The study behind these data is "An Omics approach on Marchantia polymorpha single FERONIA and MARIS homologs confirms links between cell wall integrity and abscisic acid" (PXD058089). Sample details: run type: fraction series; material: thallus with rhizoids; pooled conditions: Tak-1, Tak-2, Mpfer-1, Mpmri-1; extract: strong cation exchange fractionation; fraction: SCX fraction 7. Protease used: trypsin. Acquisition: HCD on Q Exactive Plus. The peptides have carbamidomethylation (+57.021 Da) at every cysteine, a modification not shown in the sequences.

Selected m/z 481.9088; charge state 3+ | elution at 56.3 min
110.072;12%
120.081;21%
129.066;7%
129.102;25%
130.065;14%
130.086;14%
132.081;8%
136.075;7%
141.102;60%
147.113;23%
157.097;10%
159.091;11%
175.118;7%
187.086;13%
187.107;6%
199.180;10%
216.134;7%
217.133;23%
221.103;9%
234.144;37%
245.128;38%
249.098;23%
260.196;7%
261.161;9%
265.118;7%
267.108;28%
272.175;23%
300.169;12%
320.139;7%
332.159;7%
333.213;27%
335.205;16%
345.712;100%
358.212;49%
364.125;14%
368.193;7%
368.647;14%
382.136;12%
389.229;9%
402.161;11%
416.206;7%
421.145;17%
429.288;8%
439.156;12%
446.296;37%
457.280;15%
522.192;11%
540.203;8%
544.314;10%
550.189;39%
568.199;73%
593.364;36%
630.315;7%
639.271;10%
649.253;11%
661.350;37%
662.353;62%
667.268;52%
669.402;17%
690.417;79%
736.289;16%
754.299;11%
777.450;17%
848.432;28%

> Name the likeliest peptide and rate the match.
EHDGEVSPFLVSK
Confidence: 99%

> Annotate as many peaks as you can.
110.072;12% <imm(H)>
120.081;21% <imm(F)>
129.066;7% <unassigned>
129.102;25% <y1-H2O>
130.065;14% <unassigned>
130.086;14% <y1-NH3>
132.081;8% <unassigned>
136.075;7% <unassigned>
141.102;60% <unassigned>
147.113;23% <y1>
157.097;10% <unassigned>
159.091;11% <unassigned>
175.118;7% <unassigned>
187.086;13% <unassigned>
187.107;6% <int VS>
199.180;10% <unassigned>
216.134;7% <y2-H2O>
217.133;23% <int PF-CO>
221.103;9% <unassigned>
234.144;37% <y2>
245.128;38% <int PF>
249.098;23% <b2-H2O>
260.196;7% <unassigned>
261.161;9% <int FL>
265.118;7% <unassigned>
267.108;28% <b2>
272.175;23% <unassigned>
300.169;12% <unassigned>
320.139;7% <unassigned>
332.159;7% <int SPF>
333.213;27% <y3>
335.205;16% <unassigned>
345.712;100% <y6^2+>
358.212;49% <int PFL>
364.125;14% <b3-H2O>
368.193;7% <unassigned>
368.647;14% <b7-H2O^2+>
382.136;12% <b3>
389.229;9% <y7^2+>
402.161;11% <unassigned>
416.206;7% <unassigned>
421.145;17% <b4-H2O>
429.288;8% <unassigned>
439.156;12% <b4>
446.296;37% <y4>
457.280;15% <int PFLV>
522.192;11% <unassigned>
540.203;8% <a5>
544.314;10% <int PFLVS>
550.189;39% <b5-H2O>
568.199;73% <b5>
593.364;36% <y5>
630.315;7% <unassigned>
639.271;10% <a6>
649.253;11% <b6-H2O>
661.350;37% <unassigned>
662.353;62% <unassigned>
667.268;52% <b6>
669.402;17% <unassigned>
690.417;79% <y6>
736.289;16% <b7-H2O>
754.299;11% <b7>
777.450;17% <y7>
848.432;28% <unassigned>

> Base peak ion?
The ion observed at m/z 345.712 is y6^2+. It represents the last 6 residues (PFLVSK), charge 2+.

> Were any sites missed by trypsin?
There are none.

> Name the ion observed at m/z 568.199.
The peak at m/z 568.199 comes from b5, that is, the first 5 residues (EHDGE), charge 1+.

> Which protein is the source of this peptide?
Rab5-interacting protein (AXG93_1660s1050, A0A176VRP4), residues 76 to 88; the same sequence is also encoded elsewhere (other genes: 1).